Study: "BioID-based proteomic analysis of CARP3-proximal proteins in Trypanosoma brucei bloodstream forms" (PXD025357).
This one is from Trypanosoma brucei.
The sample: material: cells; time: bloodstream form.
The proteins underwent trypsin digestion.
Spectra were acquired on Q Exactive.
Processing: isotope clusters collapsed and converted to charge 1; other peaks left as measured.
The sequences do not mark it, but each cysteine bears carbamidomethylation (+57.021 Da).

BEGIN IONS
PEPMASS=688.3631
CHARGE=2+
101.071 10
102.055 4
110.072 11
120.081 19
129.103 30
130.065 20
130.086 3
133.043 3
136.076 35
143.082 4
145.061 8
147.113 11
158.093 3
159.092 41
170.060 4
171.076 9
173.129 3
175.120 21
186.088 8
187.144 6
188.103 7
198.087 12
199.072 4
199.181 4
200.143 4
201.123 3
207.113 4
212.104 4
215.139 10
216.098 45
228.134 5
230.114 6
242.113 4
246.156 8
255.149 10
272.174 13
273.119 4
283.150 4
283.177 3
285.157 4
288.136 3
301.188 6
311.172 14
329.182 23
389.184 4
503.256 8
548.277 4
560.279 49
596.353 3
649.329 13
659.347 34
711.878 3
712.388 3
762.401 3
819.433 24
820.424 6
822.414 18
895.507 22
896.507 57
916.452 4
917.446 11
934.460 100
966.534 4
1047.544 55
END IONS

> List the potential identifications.
NTLLN[Deamidated]GLTSASQR - high, 99%

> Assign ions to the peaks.
imm(Q)	101.07
y1-NH3	158.09
y1	175.12
a2	188.10
b2-H2O	198.09
b2-NH3	199.07
b2	216.10
a3	301.19
b3-H2O	311.17
b3	329.18
y5	548.28
y6	649.33
y8	819.43
y9-H2O	916.45
y9	934.46
y10	1047.54

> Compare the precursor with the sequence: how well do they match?
theoretical_mz=688.3624; error=+1.0 ppm.